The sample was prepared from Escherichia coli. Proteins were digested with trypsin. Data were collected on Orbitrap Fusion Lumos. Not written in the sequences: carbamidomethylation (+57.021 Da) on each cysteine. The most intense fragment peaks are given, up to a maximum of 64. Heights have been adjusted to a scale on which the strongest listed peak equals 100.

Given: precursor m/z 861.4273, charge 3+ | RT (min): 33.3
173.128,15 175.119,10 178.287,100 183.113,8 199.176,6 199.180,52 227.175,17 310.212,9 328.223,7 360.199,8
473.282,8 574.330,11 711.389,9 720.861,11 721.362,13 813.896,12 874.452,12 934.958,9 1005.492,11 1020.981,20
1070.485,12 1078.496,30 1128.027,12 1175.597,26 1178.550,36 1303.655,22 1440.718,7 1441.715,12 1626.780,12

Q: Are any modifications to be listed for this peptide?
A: No, none to report.

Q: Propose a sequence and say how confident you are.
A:
#1 IITVDGDEIGEHQGLMYHTLGQR (confidence 99%)

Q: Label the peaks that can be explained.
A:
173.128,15[?] 175.119,10[y1] 178.287,100[?] 183.113,8[?] 199.176,6[?] 199.180,52[a2] 227.175,17[b2] 310.212,9[b3-H2O] 328.223,7[b3] 360.199,8[y3]
473.282,8[y4] 574.330,11[y5] 711.389,9[y6] 720.861,11[y12++] 721.362,13[y12++ isotope] 813.896,12[y14++] 874.452,12[y7] 934.958,9[y16++] 1005.492,11[y8] 1020.981,20[y18++]
1070.485,12[?] 1078.496,30[y19++] 1128.027,12[y20++] 1175.597,26[y10] 1178.550,36[y21++] 1303.655,22[y11] 1440.718,7[y12] 1441.715,12[y12 isotope] 1626.780,12[y14]

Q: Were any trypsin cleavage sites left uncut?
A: No, none.

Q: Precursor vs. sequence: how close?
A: The calculated m/z comes out at 861.4271, for an error of +0.2 ppm.